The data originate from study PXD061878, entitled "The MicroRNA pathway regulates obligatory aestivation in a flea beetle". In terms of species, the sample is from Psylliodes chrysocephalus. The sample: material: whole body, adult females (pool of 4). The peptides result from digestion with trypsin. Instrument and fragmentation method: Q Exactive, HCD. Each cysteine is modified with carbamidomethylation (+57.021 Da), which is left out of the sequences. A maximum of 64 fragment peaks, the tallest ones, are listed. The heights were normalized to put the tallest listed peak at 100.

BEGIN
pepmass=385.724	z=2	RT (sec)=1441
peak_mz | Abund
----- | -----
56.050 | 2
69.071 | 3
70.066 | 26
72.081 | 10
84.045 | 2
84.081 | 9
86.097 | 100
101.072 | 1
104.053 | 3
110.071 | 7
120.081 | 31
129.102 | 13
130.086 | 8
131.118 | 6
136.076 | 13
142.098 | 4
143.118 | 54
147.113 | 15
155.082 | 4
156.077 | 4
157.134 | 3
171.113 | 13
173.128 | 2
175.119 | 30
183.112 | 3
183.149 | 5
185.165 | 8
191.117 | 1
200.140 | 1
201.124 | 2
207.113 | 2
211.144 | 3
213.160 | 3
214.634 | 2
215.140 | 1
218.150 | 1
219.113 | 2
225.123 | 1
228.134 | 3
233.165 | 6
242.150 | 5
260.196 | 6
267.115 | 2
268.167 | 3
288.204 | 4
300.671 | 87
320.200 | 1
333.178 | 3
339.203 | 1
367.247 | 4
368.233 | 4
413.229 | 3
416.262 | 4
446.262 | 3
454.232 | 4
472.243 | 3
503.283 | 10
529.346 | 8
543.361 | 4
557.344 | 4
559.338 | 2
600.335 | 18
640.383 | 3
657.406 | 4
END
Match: GLPGLGEK
Confidence: probable
Also possible: none
Calculated mass: 769.4334 Da | Cleavages seen: 5 of 7 | From protein: Uncharacterized protein (PSYICH_LOCUS2365, A0A9P0CK82) | Position in protein: 119-126 | Taxon: Psylliodes chrysocephalus
Assigned peaks:
147.113	y1
333.178	y3
446.262	y4
503.283	y5
600.335	y6
300.671	y6^2
171.113	b2
268.167	b3
129.102	y1-H2O
130.086	y1-NH3
143.118	a2
155.082	PG internal
183.149	LP-CO internal
211.144	LP internal
228.134	GLG internal
454.232	PGLGE internal
70.066	imm. P
84.045	imm. E-H2O
84.081	imm. K-NH3
86.097	imm. L/I